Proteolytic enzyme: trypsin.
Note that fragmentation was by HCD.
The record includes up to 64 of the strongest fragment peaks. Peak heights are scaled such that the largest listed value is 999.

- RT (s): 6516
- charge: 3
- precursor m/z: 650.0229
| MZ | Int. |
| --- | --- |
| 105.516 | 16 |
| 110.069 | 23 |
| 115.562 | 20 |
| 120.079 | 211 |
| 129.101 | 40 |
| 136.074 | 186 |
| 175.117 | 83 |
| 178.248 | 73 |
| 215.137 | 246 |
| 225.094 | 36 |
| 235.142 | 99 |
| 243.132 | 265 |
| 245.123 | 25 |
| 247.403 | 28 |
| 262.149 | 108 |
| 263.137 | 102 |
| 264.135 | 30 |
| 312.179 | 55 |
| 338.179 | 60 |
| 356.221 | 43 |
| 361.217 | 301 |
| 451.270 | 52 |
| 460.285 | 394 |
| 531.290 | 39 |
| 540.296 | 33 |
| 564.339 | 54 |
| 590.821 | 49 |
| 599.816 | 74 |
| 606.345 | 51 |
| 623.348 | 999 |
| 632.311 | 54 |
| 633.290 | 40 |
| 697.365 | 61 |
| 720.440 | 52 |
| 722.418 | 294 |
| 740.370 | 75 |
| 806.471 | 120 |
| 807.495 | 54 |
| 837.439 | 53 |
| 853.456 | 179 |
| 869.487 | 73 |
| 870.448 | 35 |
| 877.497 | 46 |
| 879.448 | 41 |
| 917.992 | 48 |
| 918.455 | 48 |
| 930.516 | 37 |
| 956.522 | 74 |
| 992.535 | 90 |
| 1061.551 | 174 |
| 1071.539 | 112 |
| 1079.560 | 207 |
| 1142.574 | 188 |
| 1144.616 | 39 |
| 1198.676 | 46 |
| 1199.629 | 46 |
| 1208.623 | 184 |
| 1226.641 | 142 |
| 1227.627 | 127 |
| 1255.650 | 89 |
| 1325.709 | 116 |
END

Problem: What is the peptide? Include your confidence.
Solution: LELLSHIADSFVYVVSR
Confidence: 99%
Could also be: none close

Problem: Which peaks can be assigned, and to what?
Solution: y5 (623.348); y4 (460.285); y3 (361.217); y6 (722.418); b2 (243.132); a2 (215.137); Imm-F (120.079); b10 (1079.560); y10 (1142.574); Imm-Y (136.074); b11-H2O (1208.623); y15^2+ (853.456); b10-H2O (1061.551); b11 (1226.641); b7 (806.471); b12 (1325.709); y9 (1071.539); y2 (262.149); int VY (263.137); int VY-CO (235.142); b9 (992.535); y11 (1255.650); y1 (175.117); y13^2+ (740.370); y8 (956.522); y7 (869.487); int LSH (338.179); y5^2+ (312.179); y16^2+ (917.992); b8 (877.497); b3 (356.221); b10-H2O^2+ (531.290); b10^2+ (540.296); y2-NH3 (245.123); Imm-H (110.069)

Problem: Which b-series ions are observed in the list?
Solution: b2, b3, b7, b8, b9, b10, b11 and b12.

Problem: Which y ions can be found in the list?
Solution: y1, y2, y3, y4, y5, y6, y7, y8, y9, y10, y11, y13, y15 and y16.

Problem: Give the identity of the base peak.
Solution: m/z 623.348 is y5: the last 5 residues (YVVSR), charge 1+.